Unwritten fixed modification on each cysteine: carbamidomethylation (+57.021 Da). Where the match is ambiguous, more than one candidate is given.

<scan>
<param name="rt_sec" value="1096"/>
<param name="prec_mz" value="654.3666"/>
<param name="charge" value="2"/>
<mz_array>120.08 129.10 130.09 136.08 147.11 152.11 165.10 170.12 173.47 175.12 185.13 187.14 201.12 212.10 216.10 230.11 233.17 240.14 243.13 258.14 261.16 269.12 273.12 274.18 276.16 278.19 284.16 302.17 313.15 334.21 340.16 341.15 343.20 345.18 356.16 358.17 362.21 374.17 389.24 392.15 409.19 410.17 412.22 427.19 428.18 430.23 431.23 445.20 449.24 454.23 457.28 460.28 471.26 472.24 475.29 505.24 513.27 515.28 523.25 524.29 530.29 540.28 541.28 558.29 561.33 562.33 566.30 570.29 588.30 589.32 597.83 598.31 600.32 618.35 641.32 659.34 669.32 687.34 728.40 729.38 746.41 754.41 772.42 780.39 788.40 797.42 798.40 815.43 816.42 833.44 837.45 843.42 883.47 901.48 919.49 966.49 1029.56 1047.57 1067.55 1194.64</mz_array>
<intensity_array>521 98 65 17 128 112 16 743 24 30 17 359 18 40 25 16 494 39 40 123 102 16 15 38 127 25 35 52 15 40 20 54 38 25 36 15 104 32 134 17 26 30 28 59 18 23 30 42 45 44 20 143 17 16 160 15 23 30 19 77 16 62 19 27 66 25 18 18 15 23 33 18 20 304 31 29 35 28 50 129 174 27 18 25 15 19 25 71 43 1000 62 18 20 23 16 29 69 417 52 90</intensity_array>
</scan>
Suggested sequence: IFK(hib)SQGTALEK (good, 90%)
Mods: hydroxyisobutyrylation on K3
Formula: C59H98N14O19
Intensity explained: 66%
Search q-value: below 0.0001
From protein: Malate dehydrogenase, cytoplasmic (Mdh1, P14152)
Position in protein: 108-118
Taxon: Mus musculus
Observed mass: 1306.719 Da
Peak identities:
- 833.44: y8
- 120.08: Imm-F
- 233.17: a2
- 1047.57: y9
- 618.35: y6
- 746.41: y7
- 475.29: b3
- 460.28: y4
- 389.24: y3
- 147.11: y1
- 276.16: y2
- 258.14: y2-H2O
- 362.21: internal FK(hib)
- 261.16: b2
- 129.10: y1-H2O
- 1194.64: y10
- 524.29: y9^2+
- 815.43: y8-H2O
- 1029.56: y9-H2O
- 561.33: y5
- 130.09: y1-NH3
- 302.17: internal K(hib)S
- 728.40: y7-H2O
- 449.24: internal FK(hib)S
- 212.10: internal GTA-H2O
- 243.13: internal LE
- 334.21: internal FK(hib)-CO
- 343.20: internal GTAL
- 274.18: internal K(hib)S-CO
- 284.16: internal K(hib)S-H2O
- 597.83: y10^2+
- 374.17: internal SQGT
- 515.28: y9-H2O^2+
- 431.23: internal FK(hib)S-H2O
- 412.22: internal K(hib)SQ-H2O
- 216.10: internal SQ
- 562.33: b4
- 901.48: b8-H2O
- 430.23: internal K(hib)SQ
- 457.28: b3-H2O
- 185.13: internal AL
- 230.11: internal GTA
- 919.49: b8
- 273.12: internal SQG
- 358.17: internal QGTA

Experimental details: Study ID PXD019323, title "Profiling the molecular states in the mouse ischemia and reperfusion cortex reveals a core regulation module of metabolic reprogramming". Biological source: Mus musculus. Protease used: trypsin. These are HCD spectra acquired on Q Exactive Plus.